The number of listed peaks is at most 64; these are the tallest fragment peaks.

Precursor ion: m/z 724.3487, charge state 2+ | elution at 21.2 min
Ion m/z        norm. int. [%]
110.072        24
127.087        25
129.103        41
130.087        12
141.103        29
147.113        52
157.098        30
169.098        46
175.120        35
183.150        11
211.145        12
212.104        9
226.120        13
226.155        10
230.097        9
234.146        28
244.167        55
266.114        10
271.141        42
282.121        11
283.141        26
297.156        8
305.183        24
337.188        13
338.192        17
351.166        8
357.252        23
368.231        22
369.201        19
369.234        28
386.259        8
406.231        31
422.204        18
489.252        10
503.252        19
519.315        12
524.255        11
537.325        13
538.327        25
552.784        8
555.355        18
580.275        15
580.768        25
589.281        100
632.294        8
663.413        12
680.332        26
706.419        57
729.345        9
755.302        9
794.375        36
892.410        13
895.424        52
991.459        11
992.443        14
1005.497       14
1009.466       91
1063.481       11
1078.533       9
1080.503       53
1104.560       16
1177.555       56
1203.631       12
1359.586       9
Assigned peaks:
mz,ion
147.113,y(1)
234.146,y(2)
305.183,y(3)
406.231,y(4)
519.315,y(5)
794.375,y(7)
895.424,y(8)
1009.466,y(9)
1080.503,y(10)
1177.555,y(11)
589.281,y(11) 2+
157.098,b(2)
271.141,b(3)
130.087,y(1)-NH3
991.459,y(9)-H2O
992.443,y(9)-NH3
1063.481,y(10)-NH3
580.275,y(11)-H2O 2+
580.768,y(11)-NH3 2+
351.166,b(4)-NH3
422.204,b(5)-NH3
129.103,a(2)
141.103,int PA-CO
169.098,int PA
212.104,int NP
283.141,int NPA
First choice: VGNPANTN[+0.9840]C[+57.0215]LTASK (0.99)
PTMs: deamidation on N8 and carbamidomethylation on C9 | Chemical formula: C58H98N18O23S | Theoretical neutral mass: 1446.6773 Da | Matched intensity: 57% | Bond coverage: 11 of 13 | Protein's organism: Homo sapiens

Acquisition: The material is from Homo sapiens. Fragmentation type: HCD.